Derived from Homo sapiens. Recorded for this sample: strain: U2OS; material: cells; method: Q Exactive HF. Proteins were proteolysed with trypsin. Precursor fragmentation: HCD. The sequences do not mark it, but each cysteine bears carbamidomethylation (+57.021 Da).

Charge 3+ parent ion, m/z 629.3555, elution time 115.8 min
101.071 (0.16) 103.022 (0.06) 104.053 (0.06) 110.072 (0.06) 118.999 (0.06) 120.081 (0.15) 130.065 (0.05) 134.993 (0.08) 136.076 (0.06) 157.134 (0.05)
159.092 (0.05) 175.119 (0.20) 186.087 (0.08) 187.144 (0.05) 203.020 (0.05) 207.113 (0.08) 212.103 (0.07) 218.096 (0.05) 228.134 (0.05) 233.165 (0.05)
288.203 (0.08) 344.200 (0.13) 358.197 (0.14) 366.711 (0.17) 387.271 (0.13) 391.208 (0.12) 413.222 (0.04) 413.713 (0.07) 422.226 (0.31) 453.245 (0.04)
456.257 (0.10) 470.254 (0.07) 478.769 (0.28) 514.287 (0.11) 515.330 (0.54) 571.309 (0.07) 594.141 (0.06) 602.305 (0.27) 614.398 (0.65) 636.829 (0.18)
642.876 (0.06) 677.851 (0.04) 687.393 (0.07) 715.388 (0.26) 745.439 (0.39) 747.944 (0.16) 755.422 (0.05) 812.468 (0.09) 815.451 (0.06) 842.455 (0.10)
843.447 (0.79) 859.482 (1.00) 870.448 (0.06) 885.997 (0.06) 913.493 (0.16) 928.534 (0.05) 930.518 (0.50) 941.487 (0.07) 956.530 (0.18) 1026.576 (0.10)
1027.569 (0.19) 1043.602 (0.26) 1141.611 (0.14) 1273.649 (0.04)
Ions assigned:
  175.119 y1 +R
  288.203 y2 +I
  387.271 y3 +V
  515.330 y4 +Q
  614.398 y5 +V
  745.439 y6 +M
  859.482 y7 +N
  930.518 y8 +A
  1043.602 y9 +L
  642.876 y11^2 +LQ
  391.208 b3 +SFR
  602.305 b5 +PN
  715.388 b6 +L
  358.197 b6^2
  843.447 b7 +Q
  422.226 b7^2
  956.530 b8 +L
  478.769 b8^2
  1027.569 b9 +A
  514.287 b9^2
  1141.611 b10 +N
  571.309 b10^2
  636.829 b11^2 +M
  842.455 y7-NH3
  913.493 y8-NH3
  1026.576 y9-NH3
  470.254 b4-H2O
  413.222 b7-H2O^2
  413.713 b7-NH3^2
  677.851 b12-NH3^2
  207.113 a2
  687.393 a6
  815.451 a7
  928.534 a8
  186.087 int(AN)
  212.103 int(PN)
  228.134 int(NL)
  453.245 int(PNLQ)
  101.071 immonium Q
  104.053 immonium M
  120.081 immonium F
Suggested sequence: SFRPNLQLANMVQVIR [99%]
Chemical formula: C83H140N26O22S
Theoretical neutral mass: 1885.0356 Da
Cleavages seen: 12 of 15
From protein: E3 ubiquitin-protein ligase TRIM41 (TRIM41, Q8WV44)
Protein positions: 194-209
Organism: Homo sapiens
Neutral mass: 1885.045 Da
Order not fixed by the main ion series: S1-R3, P4-N5